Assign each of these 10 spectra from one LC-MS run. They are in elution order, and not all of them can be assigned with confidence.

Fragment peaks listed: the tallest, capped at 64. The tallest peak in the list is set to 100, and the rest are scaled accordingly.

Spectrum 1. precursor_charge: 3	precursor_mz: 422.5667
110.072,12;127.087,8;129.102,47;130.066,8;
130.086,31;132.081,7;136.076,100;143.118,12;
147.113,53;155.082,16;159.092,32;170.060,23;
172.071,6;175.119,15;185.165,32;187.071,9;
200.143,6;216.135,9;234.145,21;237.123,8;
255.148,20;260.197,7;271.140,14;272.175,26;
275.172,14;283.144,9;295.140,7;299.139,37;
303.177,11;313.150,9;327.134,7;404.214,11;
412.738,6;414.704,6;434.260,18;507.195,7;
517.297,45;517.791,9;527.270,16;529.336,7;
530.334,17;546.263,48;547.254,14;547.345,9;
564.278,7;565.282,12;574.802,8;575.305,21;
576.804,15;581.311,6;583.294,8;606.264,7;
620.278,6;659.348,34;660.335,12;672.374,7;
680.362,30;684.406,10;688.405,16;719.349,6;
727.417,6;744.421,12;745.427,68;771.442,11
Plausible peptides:
  LVN(-nh3)GQSHISLSK	45%
  LVNGQ(-nh3)SHISLSK	30%
Peak annotations, assuming the first: [(147.113, "y1"), (129.102, "y1-H2O"), (185.165, "a2"), (130.086, "y1-NH3"), (234.145, "y2"), (434.260, "y4"), (527.270, "y10++"), (576.804, "y11++"), (110.072, "immonium H"), (771.442, "y7"), (684.406, "y6"), (547.345, "y5"), (216.135, "y2-H2O"), (529.336, "y5-H2O"), (564.278, "b6-H2O"), (719.349, "b7")]

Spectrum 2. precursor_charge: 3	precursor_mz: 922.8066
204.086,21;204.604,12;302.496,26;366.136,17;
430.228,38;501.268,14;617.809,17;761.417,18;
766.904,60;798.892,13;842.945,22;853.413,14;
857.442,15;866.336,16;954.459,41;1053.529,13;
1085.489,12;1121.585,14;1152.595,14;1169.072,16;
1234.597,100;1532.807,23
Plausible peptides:
  YSKN(deam)ILDRQDPPSVVVTSHQAPGEK	45%
  YSKNILDRQ(deam)DPPSVVVTSHQAPGEK	35%
Peak annotations, assuming the first: [(1234.597, "b10"), (766.904, "y15++"), (954.459, "y9"), (430.228, "y4"), (1532.807, "y15"), (617.809, "b10++"), (857.442, "b15++"), (501.268, "y5"), (853.413, "y8"), (1152.595, "y11"), (1053.529, "y10")]

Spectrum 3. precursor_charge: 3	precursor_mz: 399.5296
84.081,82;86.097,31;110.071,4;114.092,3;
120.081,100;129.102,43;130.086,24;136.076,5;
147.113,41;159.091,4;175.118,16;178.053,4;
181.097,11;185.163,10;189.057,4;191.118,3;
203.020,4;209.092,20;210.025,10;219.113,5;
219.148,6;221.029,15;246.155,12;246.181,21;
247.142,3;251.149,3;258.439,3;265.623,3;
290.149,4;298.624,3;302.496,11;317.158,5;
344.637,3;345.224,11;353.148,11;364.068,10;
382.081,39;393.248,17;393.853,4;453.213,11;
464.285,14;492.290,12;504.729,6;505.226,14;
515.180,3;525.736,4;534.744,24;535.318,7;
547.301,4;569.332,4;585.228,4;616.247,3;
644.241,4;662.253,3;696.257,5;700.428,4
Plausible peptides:
  KYFIDFVAR plus a calcium ion in place of two protons (+37.947 Da), site not determined	90%
Peak annotations: [(120.081, "immonium F"), (84.081, "immonium K-NH3"), (86.097, "immonium L/I"), (534.744, "y8++"), (175.118, "y1"), (246.155, "y2"), (492.290, "y4"), (353.148, "b5++"), (345.224, "y3"), (453.213, "y7++"), (136.076, "immonium Y"), (525.736, "y8-H2O++"), (393.853, "parent-NH3+++"), (344.637, "b5-NH3++")]

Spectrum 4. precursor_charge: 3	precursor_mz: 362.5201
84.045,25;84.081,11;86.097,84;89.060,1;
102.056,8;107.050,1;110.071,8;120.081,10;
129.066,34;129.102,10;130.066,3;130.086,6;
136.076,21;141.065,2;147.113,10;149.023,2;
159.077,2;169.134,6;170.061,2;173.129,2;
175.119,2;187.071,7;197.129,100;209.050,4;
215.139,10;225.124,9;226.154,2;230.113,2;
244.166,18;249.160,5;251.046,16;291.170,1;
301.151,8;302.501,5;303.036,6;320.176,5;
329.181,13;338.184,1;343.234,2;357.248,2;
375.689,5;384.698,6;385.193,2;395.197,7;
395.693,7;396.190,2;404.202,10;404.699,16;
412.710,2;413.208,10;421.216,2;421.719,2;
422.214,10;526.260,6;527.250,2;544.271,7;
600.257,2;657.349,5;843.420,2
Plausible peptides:
  KDMESTVFK via the M+1 peak	45%
Peak annotations: [(197.129, "y3++"), (84.045, "immonium E-H2O"), (84.081, "immonium K-NH3"), (147.113, "y1"), (120.081, "immonium F"), (129.102, "y1-H2O"), (102.056, "immonium E"), (130.086, "y1-NH3"), (421.719, "y7++ 13C"), (421.216, "y7++"), (396.190, "b7++"), (291.170, "y5++")]

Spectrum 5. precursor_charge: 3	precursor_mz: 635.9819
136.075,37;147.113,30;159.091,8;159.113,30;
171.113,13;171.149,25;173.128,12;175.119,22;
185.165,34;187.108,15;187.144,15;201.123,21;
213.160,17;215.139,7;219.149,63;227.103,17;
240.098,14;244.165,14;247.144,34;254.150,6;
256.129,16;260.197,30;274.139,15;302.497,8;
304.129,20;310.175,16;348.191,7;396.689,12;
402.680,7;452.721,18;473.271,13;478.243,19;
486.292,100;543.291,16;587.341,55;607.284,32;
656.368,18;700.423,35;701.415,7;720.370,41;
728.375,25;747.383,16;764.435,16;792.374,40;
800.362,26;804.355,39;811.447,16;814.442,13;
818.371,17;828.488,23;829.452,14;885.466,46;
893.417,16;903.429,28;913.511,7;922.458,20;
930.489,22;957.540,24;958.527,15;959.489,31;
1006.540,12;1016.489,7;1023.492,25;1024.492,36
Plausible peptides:
  VIGNM(ox)GQ(deam)TMEQLTPELK	55%
  VIGN(deam)M(ox)GQTMEQLTPELK	40%
Peak annotations, assuming the first: [(486.292, "y4"), (587.341, "y5"), (700.423, "y6"), (185.165, "a2"), (147.113, "y1"), (260.197, "y2"), (800.362, "b8-H2O"), (828.488, "y7"), (818.371, "b8"), (213.160, "b2")]

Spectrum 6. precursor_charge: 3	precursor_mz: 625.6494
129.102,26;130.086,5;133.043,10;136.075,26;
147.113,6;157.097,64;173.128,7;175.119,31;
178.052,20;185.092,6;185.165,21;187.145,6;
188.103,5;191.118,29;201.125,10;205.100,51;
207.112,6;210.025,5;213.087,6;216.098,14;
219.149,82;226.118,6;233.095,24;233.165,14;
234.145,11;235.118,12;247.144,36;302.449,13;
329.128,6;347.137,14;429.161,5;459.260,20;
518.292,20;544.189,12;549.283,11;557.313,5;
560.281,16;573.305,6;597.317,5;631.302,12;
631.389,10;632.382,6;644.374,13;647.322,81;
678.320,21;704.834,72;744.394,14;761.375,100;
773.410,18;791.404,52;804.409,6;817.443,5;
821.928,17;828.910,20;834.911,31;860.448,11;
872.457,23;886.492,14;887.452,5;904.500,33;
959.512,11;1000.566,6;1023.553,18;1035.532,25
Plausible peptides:
  TMEQ(deam)FTIHLTVNPQSK	85%
Order taken from the database: E3-I7, T10-V11, P13-Q14
Peak annotations: [(205.100, "a2"), (129.102, "y1-H2O"), (233.095, "b2"), (459.260, "y4"), (1023.553, "y9"), (773.410, "y7"), (821.928, "y14++"), (886.492, "y8"), (234.145, "y2"), (147.113, "y1"), (573.305, "y5"), (887.452, "y15++"), (130.086, "y1-NH3")]

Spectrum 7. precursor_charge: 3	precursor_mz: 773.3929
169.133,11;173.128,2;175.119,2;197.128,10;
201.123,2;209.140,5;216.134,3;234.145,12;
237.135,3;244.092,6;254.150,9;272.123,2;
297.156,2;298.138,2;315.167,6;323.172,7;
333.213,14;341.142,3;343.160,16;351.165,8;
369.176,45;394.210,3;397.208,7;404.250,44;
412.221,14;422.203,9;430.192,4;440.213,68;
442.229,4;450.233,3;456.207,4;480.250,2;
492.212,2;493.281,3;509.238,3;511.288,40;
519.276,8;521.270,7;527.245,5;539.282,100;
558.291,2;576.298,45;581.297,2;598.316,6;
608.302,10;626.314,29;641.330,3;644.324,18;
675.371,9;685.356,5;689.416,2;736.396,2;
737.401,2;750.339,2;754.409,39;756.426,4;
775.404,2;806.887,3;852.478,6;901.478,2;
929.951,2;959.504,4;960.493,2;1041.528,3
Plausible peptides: not identified

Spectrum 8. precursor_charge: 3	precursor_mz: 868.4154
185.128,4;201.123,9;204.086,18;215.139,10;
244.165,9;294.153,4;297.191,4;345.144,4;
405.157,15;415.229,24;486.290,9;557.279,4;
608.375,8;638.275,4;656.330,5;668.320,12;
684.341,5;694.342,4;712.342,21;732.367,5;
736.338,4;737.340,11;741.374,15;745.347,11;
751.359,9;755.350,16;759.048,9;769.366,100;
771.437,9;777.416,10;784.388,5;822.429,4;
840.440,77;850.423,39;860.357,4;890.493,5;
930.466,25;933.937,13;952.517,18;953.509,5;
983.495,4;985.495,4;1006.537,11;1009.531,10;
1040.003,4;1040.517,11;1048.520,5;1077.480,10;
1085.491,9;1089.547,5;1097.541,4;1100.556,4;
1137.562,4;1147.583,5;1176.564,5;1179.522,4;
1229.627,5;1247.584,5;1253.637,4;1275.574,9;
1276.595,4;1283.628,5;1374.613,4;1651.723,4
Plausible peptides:
  C(cam)PFPSRPDNGFVNYPAKPTLYY	75%
Peak annotations: [(952.517, "y8"), (405.157, "b3"), (745.347, "b6"), (1275.574, "b11"), (656.330, "y5"), (1229.627, "y10"), (1374.613, "b12"), (638.275, "b11++"), (345.144, "y2"), (1651.723, "b14"), (736.338, "b13-NH3++")]

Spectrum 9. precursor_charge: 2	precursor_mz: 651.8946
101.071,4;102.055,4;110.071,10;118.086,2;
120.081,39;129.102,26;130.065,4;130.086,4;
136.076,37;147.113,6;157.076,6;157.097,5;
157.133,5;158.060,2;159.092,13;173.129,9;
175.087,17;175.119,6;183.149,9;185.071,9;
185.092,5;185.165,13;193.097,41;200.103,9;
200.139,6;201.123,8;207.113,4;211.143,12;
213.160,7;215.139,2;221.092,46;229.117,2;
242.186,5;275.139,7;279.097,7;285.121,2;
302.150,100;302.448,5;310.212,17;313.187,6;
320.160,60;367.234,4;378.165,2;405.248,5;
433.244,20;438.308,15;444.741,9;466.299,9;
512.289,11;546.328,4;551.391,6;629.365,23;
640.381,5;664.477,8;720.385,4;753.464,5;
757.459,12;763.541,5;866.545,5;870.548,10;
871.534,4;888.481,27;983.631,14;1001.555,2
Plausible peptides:
  GYVIIKPLVW(ox)V	75%
Peak annotations: [(302.150, "b3-H2O"), (320.160, "b3"), (221.092, "b2"), (193.097, "a2"), (136.076, "immonium Y"), (629.365, "y5"), (433.244, "b4"), (310.212, "internal-PLV"), (438.308, "internal-KPLV"), (983.631, "b9"), (185.165, "internal-VI-CO"), (159.092, "immonium W"), (757.459, "y6"), (211.143, "internal-PL"), (512.289, "internal-PLVW(ox)"), (870.548, "y7"), (183.149, "internal-PL-CO"), (213.160, "internal-VI"), (242.186, "internal-IK"), (866.545, "b8-H2O"), (753.464, "b7-H2O"), (405.248, "a4"), (546.328, "b5"), (118.086, "y1")]

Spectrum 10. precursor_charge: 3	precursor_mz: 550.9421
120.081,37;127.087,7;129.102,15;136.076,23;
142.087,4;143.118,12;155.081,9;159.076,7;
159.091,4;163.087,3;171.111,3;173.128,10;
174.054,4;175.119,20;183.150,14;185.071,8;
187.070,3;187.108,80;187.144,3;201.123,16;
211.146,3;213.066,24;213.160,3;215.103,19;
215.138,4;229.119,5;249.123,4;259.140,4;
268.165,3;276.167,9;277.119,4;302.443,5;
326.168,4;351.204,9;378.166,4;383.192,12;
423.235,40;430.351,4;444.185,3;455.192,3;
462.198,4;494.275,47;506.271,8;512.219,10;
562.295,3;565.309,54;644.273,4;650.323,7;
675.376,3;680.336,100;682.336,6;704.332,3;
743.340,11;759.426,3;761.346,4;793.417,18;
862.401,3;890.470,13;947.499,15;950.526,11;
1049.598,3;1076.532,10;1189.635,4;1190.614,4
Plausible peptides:
  DVW(kyn)GIEGPIDAAFTR	90%
Order taken from the database: D1-V2, W3-G4
Peak annotations: [(680.336, "y6"), (187.108, "a2"), (565.309, "y5"), (494.275, "y4"), (423.235, "y3"), (120.081, "immonium F"), (175.119, "y1"), (215.103, "b2"), (793.417, "y7"), (201.123, "internal-ID-CO"), (947.499, "y9"), (183.150, "internal-PI-CO"), (890.470, "y8"), (383.192, "internal-GPID"), (143.118, "internal-GI-CO"), (743.340, "b7-H2O"), (1076.532, "y10"), (155.081, "internal-GP"), (276.167, "y2"), (159.076, "internal-EG-CO"), (127.087, "internal-GP-CO"), (229.119, "internal-ID"), (326.168, "internal-PID"), (462.198, "b4"), (249.123, "internal-FT"), (259.140, "y2-NH3"), (1189.635, "y11"), (159.091, "immonium W"), (761.346, "b7"), (187.070, "internal-EG"), (704.332, "b6"), (171.111, "internal-GI"), (444.185, "b4-H2O"), (211.146, "internal-PI"), (268.165, "internal-GPI")]

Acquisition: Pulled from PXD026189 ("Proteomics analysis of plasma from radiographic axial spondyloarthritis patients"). Sample: Homo sapiens. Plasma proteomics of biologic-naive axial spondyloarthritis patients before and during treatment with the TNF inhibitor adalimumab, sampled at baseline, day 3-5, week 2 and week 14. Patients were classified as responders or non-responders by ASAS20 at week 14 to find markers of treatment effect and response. Sample conditions: material: depleted plasma; treatment: adalimumab; clinical group: axial spondyloarthritis, non-responder. Protease: trypsin. The instrument used was Q Exactive HF.